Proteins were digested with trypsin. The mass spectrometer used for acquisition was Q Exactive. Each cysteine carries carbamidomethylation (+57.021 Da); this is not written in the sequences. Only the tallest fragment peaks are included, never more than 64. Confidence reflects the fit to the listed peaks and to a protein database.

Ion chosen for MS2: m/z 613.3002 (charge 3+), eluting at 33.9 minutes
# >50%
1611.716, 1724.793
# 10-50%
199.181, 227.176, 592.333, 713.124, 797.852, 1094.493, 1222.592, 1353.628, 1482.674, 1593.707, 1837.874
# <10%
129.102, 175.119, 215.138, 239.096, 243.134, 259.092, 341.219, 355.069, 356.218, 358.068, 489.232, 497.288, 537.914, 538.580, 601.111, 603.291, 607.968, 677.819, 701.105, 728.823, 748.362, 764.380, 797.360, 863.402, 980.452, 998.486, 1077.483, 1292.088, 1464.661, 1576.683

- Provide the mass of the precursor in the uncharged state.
  1836.879 Da; that is (m/z − 1.00728) times 3.

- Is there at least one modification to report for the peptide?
  No reportable modification.

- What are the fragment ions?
  175.119 y1
199.181 a2
215.138 internal LE-CO
227.176 b2
243.134 internal LE
259.092 internal EE
356.218 b3
537.914 y13^3+
592.333 y4
603.291 y10-NH3^2+
764.380 y6
797.360 y13-H2O^2+
797.852 y13-NH3^2+
980.452 y8
1094.493 y9
1222.592 y10
1353.628 y11
1464.661 y12-H2O
1482.674 y12
1593.707 y13-H2O
1611.716 y13
1724.793 y14
1837.874 precursor

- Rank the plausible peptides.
  1) LLEEMKNSEGDFNRR (confidence 0.99)